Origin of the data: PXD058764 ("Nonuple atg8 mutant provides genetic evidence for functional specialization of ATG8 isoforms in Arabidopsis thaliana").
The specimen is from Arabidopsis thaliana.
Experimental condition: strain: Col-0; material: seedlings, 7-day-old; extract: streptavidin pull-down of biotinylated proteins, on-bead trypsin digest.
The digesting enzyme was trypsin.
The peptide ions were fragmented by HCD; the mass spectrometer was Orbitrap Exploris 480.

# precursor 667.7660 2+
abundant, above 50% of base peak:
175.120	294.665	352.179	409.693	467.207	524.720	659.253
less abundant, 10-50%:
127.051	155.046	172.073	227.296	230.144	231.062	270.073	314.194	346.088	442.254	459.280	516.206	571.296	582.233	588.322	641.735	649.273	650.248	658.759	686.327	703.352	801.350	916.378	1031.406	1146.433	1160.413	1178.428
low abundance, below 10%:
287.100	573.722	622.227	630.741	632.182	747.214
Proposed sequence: GNDDDDDEQRR 0.99
Mods: none | Chemical formula: C48H75N19O26 | Calculated mass: 1333.5131 Da | Explained intensity: 81% | Backbone bonds with an ion: 8 of 10 | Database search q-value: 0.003 | Observed mass: 1333.517 Da
Interpreted peaks:
b2-17: 155.05
b2: 172.07
y1: 175.12
internal-DD: 231.06
b3-17: 270.07
b3: 287.10
y2-17: 314.19
internal-DDD: 346.09
y5^2: 352.18
y6^2: 409.69
y3-17: 442.25
y3: 459.28
y7^2: 467.21
y8-17^2: 516.21
y8^2: 524.72
y4-17: 571.30
y9-17^2: 573.72
y9^2: 582.23
y4: 588.32
y10-17^2: 630.74
b6: 632.18
precursor-18^2: 658.76
precursor-17^2: 659.25
y5-17: 686.33
y5: 703.35
b7: 747.21
y6-17: 801.35
y7-17: 916.38
y8-17: 1031.41
y9-17: 1146.43
b10: 1160.41